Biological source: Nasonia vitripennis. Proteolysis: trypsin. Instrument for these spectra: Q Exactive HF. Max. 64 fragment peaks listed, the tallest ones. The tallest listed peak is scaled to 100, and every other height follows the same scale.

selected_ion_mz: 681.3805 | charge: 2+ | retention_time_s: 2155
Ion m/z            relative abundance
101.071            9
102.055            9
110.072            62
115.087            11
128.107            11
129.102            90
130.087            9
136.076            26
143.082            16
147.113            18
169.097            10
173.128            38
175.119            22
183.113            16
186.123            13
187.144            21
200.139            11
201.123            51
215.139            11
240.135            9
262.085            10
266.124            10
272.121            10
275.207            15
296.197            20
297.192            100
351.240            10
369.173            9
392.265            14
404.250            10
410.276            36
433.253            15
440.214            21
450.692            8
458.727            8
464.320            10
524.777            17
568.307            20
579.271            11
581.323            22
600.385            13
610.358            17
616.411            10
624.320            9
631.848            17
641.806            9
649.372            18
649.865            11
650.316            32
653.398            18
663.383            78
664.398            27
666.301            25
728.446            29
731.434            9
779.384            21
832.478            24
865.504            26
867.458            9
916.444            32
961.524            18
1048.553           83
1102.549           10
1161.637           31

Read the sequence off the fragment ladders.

The precursor, m/z 681.3805 with charge state 2+, has neutral mass 1360.746 Da.

Stepping through the y ions from the C-terminus, beginning from water plus a proton (19.018):
y1 147.113: +128.095 = K
y2 275.207: +128.094 = K
y3 404.250: +129.043 = E
y5 616.411: +212.161 = a gap that could be L/I + V
y6 731.434: +115.023 = D
y7 832.478: +101.044 = T
y8 961.524: +129.046 = E
y9 1048.553: +87.029 = S
y10 1161.637: +113.084 = L/I
From the final y ion to the full peptide (MH+): 200.12 = a gap that could be L/I + S, or T + V

That gives {200.12}LSETD{212.161}EKK; these steps do not settle the rest. L is written for L/I.

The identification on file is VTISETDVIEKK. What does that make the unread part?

VT weighs 200.116, for the gap of 200.12.
VI weighs 212.152, for the gap of 212.161.
Whole peptide: calculated 1360.745 Da, measured 1360.746.

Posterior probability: 0.99
Assignments:
  147.113 y1
  275.207 y2
  404.250 y3
  616.411 y5
  731.434 y6
  832.478 y7
  961.524 y8
  1048.553 y9
  524.777 y9²⁺
  1161.637 y10
  581.323 y10²⁺
  631.848 y11²⁺
  201.123 b2
  129.102 y1-H2O
  130.087 y1-NH3
  183.113 b2-H2O
  296.197 b3-H2O
  173.128 a2
  102.055 imm E
Likely interfering peptide: NM(ox)SVHLSPC(cam)FR (2+), giving y1 175.119, b2 262.085, y4 579.271, y5 666.301, y6 779.384, y7 916.444, y9 1102.549